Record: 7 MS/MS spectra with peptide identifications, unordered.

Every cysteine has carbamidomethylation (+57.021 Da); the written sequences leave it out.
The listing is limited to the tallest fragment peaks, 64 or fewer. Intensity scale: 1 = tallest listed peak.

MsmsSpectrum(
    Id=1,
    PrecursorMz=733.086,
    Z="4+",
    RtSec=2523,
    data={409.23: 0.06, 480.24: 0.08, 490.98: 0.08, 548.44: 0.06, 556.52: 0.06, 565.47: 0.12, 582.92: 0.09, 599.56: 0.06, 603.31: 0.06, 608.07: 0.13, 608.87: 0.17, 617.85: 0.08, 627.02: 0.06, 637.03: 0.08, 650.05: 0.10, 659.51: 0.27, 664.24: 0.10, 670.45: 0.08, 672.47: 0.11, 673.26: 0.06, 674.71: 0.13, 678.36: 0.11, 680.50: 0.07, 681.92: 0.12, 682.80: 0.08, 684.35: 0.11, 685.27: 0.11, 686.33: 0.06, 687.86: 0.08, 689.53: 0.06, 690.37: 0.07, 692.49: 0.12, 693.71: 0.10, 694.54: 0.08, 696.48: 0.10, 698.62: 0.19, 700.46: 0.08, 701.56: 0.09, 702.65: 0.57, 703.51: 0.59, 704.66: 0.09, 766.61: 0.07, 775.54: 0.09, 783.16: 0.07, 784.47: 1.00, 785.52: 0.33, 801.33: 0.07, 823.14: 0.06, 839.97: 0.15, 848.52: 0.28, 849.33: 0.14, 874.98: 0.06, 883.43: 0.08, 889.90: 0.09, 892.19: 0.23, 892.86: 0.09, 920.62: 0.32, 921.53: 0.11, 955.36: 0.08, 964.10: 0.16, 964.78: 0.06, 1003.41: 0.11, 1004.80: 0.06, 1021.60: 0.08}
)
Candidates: {"LSHTSSTSSDSGSQYSTSSQSTFVAHSR(+10)": 0.90}
Chemical formula: C112[13C]6H183N33[15N]4O50 | Matched intensity: 41%
Marked peaks:
y3	409.23
y4	480.24
y12^2	659.51
y13^2	702.65
y14^2	784.47
y17^2	920.62
y18^2	964.10
y19^2	1021.60
b8	801.33
b10	1003.41
b13^2	617.85
b14^2	681.92
y10^2 or b12-18^2	565.47
y15^2 or b17-18^2	848.52
y16^2 or b18-18^2	892.19

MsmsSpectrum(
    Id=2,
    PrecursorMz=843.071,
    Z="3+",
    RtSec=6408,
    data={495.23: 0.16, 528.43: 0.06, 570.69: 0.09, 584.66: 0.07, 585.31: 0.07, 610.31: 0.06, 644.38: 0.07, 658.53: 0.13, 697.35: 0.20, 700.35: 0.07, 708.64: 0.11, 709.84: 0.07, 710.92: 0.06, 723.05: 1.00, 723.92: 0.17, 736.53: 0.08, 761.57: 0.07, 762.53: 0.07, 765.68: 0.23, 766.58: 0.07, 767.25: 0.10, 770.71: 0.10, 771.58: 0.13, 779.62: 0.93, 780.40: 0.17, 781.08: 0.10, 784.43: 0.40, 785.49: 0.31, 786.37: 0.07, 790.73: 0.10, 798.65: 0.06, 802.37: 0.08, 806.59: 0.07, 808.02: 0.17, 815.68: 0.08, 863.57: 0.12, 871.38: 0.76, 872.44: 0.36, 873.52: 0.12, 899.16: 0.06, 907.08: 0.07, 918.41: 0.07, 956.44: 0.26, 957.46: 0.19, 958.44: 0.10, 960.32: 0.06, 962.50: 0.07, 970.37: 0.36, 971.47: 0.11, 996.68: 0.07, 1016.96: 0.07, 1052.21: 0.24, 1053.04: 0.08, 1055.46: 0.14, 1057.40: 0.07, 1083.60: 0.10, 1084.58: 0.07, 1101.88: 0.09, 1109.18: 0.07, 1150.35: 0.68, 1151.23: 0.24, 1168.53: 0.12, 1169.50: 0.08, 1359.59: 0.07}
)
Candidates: {"FYDQLNHHIFELVSSSDANER(+6)": 0.99}
Chemical formula: C105[13C]6H161N31O37 | Matched intensity: 48%
Marked peaks:
y4	495.23
y5	610.31
y6	697.35
y7	784.43
y8	871.38
y9	970.37
y10	1083.60
y12	1359.59
y19^2	1109.18
b7	918.41
b8	1055.46
b9	1168.53
b10^2	658.53
b11^2	723.05
b12^2	779.62
b17^2	1016.96
y7-17	767.25
b14-18^2	863.57
y9 M+1	971.47
y10 M+1	1084.58
b9 M+1	1169.50

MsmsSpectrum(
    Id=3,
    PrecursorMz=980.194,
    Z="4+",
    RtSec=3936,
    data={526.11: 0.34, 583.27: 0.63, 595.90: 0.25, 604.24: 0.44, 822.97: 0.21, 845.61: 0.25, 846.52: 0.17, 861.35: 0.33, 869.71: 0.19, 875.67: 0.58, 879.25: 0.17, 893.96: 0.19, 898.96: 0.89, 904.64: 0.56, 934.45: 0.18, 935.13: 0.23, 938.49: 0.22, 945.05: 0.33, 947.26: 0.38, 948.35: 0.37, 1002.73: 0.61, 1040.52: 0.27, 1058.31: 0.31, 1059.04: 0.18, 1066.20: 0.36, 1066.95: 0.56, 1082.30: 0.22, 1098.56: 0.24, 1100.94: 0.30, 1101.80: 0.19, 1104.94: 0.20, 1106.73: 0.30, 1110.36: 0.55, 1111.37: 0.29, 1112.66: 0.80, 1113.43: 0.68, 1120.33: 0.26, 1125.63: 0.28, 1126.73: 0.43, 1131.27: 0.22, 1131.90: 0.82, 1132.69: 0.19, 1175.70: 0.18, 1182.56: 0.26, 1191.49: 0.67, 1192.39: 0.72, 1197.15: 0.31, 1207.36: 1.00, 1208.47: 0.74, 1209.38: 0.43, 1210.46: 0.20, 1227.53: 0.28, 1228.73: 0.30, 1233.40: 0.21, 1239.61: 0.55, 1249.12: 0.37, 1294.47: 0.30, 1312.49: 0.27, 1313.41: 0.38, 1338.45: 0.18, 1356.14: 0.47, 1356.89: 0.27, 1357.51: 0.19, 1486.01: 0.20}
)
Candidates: {"GGQQKPSYGSGYQSHQGQQQSYNQSPYSNYGPPQGK": 0.90}
Chemical formula: C168H241N51O59 | Matched intensity: 44%
Marked peaks:
y5	526.11
y6	583.27
y9	947.26
y10	1110.36
y11	1207.36
y11^2	604.24
y12	1294.47
y16^2	893.96
b13	1338.45
b18^2	938.49
b19^2	1002.73
b20^2	1066.95
b22^2	1191.49
b24^2	1312.49
b25^2	1356.14
b27^2	1486.01
b29^3	1058.31
b30^3	1112.66
b12-18	1192.39
b21-18^2	1100.94
b22-18^2	1182.56
y10 M+1	1111.37
y11 M+1	1208.47

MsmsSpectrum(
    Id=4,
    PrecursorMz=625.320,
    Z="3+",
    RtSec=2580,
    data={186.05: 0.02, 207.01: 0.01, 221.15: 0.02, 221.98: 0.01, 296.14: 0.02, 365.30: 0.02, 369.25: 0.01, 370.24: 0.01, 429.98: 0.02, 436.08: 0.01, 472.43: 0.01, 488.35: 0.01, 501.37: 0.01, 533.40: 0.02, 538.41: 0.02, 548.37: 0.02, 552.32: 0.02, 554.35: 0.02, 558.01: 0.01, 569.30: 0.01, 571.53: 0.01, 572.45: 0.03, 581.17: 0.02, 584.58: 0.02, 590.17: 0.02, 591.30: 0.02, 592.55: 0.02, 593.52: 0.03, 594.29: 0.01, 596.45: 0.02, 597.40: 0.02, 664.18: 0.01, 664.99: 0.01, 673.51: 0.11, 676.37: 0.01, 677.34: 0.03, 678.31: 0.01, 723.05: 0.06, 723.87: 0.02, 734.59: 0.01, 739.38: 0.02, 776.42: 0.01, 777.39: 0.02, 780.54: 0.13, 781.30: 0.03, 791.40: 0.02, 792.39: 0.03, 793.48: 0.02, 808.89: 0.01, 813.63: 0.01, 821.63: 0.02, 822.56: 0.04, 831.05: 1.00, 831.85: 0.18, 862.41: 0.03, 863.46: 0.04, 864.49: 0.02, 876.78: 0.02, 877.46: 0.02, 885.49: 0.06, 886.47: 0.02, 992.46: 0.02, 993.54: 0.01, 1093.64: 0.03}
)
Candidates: {"NVTDVVNTCHDAGISK(+8)K(+8)": 0.99}
Chemical formula: C64[13C]12H128N20[15N]4O28S | Matched intensity: 52%
Marked peaks:
y5	548.37
y12^2	673.51
y13^2	723.05
y14^2	780.54
y15^2	831.05
b15^2	792.39

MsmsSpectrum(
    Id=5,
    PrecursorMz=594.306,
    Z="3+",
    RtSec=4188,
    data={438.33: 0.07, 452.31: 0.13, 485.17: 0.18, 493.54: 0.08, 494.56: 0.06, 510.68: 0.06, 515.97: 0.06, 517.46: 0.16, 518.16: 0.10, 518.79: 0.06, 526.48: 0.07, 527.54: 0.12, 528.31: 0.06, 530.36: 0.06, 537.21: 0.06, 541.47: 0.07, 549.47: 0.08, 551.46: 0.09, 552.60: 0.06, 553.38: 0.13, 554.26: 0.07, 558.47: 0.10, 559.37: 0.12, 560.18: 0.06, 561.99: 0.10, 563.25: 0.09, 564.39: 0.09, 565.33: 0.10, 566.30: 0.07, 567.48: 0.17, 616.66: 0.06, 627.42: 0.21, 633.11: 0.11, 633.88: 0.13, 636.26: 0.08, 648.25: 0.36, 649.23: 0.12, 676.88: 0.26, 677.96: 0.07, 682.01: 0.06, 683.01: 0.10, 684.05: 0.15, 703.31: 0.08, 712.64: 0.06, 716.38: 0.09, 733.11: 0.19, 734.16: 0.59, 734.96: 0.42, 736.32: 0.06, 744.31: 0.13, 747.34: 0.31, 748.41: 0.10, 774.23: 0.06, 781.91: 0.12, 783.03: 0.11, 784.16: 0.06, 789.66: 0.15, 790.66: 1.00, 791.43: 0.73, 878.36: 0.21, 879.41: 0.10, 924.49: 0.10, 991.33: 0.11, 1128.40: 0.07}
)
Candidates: {"SLITTHHLMVYGNER(+10)": 0.99}
Chemical formula: C71[13C]6H123N19[15N]4O23S | Matched intensity: 40%
Marked peaks:
y4	485.17
y5	648.25
y6	747.34
y7	878.36
y8	991.33
y9	1128.40
y11^2	684.05
y13^2	790.66
b8^2	452.31
b10^2	567.48
b10-18^2	558.47
y12^2 or b13^2	734.16
y5 M+1	649.23
y6 M+1	748.41
y7 M+1	879.41

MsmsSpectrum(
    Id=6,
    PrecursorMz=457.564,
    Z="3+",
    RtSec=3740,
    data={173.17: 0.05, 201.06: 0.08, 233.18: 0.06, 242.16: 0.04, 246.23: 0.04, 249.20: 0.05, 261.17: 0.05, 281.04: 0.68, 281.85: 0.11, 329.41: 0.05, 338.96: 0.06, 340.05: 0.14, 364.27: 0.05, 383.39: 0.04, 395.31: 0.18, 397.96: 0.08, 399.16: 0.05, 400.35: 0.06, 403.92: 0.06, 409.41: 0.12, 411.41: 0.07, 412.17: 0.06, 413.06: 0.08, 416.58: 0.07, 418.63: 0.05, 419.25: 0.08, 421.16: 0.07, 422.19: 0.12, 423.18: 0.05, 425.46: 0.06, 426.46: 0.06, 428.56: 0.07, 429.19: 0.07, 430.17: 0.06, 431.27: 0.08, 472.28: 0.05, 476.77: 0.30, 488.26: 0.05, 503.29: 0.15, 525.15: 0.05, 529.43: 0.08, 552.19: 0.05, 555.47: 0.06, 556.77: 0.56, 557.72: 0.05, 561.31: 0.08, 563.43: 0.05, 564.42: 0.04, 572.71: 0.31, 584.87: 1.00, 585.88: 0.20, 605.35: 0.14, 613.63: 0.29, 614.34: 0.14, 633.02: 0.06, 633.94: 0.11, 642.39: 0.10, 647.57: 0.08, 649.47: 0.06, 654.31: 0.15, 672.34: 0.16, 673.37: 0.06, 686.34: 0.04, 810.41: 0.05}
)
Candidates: {"SGNCYLDIR(+10)PR(+10)": 0.99}
Chemical formula: C44[13C]12H91N11[15N]8O18S | Matched intensity: 45%
Marked peaks:
y4	561.31
y4^2	281.04
y6^2	395.31
y7^2	476.77
y8^2	556.77
y9^2	613.63
y10^2	642.39
b4	419.25
b7	810.41
y3-17	431.27
b10-18^2	584.87

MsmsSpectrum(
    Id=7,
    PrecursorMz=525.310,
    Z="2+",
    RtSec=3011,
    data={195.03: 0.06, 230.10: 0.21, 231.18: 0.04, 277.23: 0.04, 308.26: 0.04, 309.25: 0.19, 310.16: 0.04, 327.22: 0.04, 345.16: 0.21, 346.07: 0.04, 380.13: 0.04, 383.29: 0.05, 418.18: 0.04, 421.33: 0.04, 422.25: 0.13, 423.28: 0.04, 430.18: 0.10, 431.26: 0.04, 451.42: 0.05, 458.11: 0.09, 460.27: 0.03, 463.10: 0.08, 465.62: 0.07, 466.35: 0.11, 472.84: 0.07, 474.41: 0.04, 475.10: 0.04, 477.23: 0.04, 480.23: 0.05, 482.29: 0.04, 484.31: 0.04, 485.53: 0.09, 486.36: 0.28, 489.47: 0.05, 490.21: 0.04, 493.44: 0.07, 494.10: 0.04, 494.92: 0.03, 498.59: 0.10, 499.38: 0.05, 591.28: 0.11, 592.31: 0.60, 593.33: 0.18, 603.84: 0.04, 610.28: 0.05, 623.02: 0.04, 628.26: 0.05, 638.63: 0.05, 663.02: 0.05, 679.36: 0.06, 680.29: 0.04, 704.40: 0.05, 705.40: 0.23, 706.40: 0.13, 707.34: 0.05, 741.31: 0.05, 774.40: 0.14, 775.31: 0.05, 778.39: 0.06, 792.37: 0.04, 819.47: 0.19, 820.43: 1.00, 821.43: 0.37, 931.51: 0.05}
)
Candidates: {"TQDIAVISAK(+4)": 0.99}
Chemical formula: C45H76[2H]4N12O16 | Matched intensity: 56%
Marked peaks:
y3	309.25
y4	422.25
y6	592.31
y7	705.40
y8	820.43
b2	230.10
b3	345.16
b4	458.11
b6	628.26
b7	741.31
y9-17	931.51
b6-18	610.28
a4	430.18
y4 M+1	423.28
y6 M+1	593.33
y7 M+1	706.40
y8 M+1	821.43

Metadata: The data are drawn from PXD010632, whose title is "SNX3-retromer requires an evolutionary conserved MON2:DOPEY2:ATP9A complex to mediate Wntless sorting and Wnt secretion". The sample is from Homo sapiens. Experimental condition: strain: RPE-1; material: cell lysate; extract: GFP nanotrap immunoprecipitation; silac channels: GFP (light), GFP-SNX3 (medium), GFP-SNX12 (heavy). Digestion protease: trypsin. Instrument: LTQ Orbitrap Velos; fragmentation: CID. Fragments were measured at unit resolution, so match them within 0.5 m/z.